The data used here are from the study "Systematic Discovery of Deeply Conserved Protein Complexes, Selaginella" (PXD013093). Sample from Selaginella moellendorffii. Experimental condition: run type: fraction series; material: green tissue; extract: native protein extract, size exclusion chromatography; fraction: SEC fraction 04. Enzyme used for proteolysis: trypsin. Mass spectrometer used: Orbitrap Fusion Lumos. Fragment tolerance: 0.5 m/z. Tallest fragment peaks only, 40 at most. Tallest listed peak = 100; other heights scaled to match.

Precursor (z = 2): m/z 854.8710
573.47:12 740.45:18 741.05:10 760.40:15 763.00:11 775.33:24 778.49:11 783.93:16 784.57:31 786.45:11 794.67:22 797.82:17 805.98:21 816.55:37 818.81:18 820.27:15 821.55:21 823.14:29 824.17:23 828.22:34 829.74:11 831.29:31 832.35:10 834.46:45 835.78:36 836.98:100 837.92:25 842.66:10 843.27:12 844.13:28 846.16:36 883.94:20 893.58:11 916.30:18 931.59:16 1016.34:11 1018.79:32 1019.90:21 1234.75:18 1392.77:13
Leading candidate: AASSGTDTSDGGEGGGGGIR (fairly high)
Molecular formula: C64H105N23O32
Precursor error: -1.3 ppm
Intensity explained: 28%
Bond coverage: 8 of 19
Observed mass: 1707.727 Da
Assignments:
y7	573.47
y10	816.55
y11	931.59
y12	1018.79
y14	1234.75
y16	1392.77
y17++	740.45
y18++	783.93
b9	778.49
b10	893.58
b9-H2O	760.40
parent-H2O++	846.16
y12 M+1	1019.90